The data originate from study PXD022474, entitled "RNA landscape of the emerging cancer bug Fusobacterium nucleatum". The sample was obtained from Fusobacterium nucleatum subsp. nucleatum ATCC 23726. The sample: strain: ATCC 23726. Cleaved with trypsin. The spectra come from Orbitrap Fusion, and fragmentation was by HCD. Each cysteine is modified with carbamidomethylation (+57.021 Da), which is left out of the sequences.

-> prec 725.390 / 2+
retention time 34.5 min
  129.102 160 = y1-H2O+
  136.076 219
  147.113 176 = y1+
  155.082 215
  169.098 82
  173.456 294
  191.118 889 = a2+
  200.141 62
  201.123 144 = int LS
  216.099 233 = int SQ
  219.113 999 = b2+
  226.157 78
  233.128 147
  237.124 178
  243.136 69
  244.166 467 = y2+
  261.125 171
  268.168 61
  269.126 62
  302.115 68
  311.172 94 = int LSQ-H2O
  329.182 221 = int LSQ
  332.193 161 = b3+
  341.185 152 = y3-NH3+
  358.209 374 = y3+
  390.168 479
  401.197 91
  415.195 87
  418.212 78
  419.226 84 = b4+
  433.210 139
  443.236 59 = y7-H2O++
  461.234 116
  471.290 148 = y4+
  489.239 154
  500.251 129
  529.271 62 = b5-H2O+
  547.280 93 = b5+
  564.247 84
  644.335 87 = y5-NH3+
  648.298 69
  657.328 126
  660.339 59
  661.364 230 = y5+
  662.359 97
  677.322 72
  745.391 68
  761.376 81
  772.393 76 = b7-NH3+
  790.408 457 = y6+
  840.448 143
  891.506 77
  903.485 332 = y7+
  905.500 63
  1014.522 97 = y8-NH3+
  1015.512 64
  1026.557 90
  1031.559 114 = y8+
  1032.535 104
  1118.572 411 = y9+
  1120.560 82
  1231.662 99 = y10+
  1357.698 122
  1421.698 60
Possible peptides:
1. AFLSQIEW[+3.9949]LNPK (0.90)
Modifications: oxidation to kynurenine on W8 | Formula: C68H104N16O19 | Calculated monoisotopic mass: 1448.7664 Da | Matched intensity: 59% | Organism: Fusobacterium nucleatum | Residues whose order the peaks leave open: A1-F2